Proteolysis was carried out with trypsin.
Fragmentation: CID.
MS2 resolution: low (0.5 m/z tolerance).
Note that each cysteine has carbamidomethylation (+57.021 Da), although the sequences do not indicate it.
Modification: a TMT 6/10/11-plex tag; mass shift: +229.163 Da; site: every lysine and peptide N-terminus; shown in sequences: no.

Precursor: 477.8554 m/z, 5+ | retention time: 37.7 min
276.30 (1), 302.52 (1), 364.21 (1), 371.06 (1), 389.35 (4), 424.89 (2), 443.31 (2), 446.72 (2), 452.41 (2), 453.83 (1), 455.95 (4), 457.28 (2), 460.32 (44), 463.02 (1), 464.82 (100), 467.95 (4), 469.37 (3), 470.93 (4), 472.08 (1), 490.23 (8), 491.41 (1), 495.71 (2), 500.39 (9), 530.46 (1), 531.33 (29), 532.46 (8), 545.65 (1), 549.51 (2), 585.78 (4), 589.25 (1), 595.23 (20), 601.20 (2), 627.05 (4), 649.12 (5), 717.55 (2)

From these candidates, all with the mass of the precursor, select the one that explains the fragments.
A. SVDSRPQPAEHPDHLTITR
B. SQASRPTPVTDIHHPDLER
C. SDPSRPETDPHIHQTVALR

Pick A, SVDSRPQPAEHPDHLTITR. Match counts for b and y ions: 14 for A, 3 for B and 2 for C.

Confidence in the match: 99%
Interpreted peaks: b3 at 531.33, b14 3+ at 595.23, b7 2+ at 500.39, b3 13C at 532.46, y4 at 490.23, b10 2+ at 649.12, y3 at 389.35, y4 13C at 491.41